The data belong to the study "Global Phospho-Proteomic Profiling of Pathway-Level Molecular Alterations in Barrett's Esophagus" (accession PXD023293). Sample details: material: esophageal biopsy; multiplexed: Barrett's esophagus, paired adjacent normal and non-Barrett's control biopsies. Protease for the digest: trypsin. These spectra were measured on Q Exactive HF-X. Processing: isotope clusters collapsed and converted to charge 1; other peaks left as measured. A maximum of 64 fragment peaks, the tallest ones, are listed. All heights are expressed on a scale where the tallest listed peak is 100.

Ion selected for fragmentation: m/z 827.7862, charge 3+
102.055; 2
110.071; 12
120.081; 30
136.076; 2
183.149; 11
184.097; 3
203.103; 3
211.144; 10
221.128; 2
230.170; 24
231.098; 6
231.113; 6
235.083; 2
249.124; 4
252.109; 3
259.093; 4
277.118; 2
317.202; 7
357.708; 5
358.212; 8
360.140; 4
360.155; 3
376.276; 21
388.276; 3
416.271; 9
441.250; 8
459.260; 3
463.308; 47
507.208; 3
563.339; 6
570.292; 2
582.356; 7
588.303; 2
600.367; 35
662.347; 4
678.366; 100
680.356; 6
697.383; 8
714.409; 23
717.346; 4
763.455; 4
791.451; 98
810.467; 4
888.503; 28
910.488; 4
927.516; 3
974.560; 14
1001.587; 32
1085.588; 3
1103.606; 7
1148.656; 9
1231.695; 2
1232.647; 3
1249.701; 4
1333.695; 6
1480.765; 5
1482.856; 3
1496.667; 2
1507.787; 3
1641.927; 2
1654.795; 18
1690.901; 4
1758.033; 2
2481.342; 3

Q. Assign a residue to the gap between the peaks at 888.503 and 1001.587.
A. Between the peaks lies a gap of 113.084, matching leucine or isoleucine (L/I), for which the residue mass is 113.084.

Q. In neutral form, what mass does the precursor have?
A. 2480.337 Da, where the mass equals 3 times (m/z − 1.00728).

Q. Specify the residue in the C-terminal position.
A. K, that is, lysine.

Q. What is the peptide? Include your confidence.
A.
1. [TMT6plex]-SVFDIPIFTEEFLNHSK[TMT6plex] (confidence 99%)

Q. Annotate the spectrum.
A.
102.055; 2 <Imm-E>
110.071; 12 <Imm-H>
120.081; 30 <Imm-F>
136.076; 2 <none>
183.149; 11 <int IP-CO>
184.097; 3 <none>
203.103; 3 <int TE-CO>
211.144; 10 <int IP>
221.128; 2 <int FT-CO>
230.170; 24 <cleaved tag>
231.098; 6 <int TE>
231.113; 6 <int FT-H2O>
235.083; 2 <none>
249.124; 4 <int FT>
252.109; 3 <int NH>
259.093; 4 <int EE>
277.118; 2 <int EF>
317.202; 7 <b1>
357.708; 5 <y4++>
358.212; 8 <int PIF>
360.140; 4 <int TEE>
360.155; 3 <none>
376.276; 21 <y1>
388.276; 3 <a2>
416.271; 9 <b2>
441.250; 8 <none>
459.260; 3 <int PIFT>
463.308; 47 <y2>
507.208; 3 <int FTEE>
563.339; 6 <b3>
570.292; 2 <none>
582.356; 7 <y3-H2O>
588.303; 2 <int PIFTE>
600.367; 35 <y3>
662.347; 4 <none>
678.366; 100 <b4>
680.356; 6 <none>
697.383; 8 <y4-NH3>
714.409; 23 <y4>
717.346; 4 <int PIFTEE>
763.455; 4 <a5>
791.451; 98 <b5>
810.467; 4 <y5-NH3>
888.503; 28 <b6>
910.488; 4 <none>
927.516; 3 <none>
974.560; 14 <y6>
1001.587; 32 <b7>
1085.588; 3 <y7-H2O>
1103.606; 7 <y7>
1148.656; 9 <b8>
1231.695; 2 <b9-H2O>
1232.647; 3 <y8>
1249.701; 4 <b9>
1333.695; 6 <y9>
1480.765; 5 <y10>
1482.856; 3 <none>
1496.667; 2 <none>
1507.787; 3 <b11>
1641.927; 2 <none>
1654.795; 18 <none>
1690.901; 4 <y12>
1758.033; 2 <none>
2481.342; 3 <precursor>

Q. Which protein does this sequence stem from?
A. High mobility group protein 20A (HMG20A, Q9NP66), residues 214 to 230.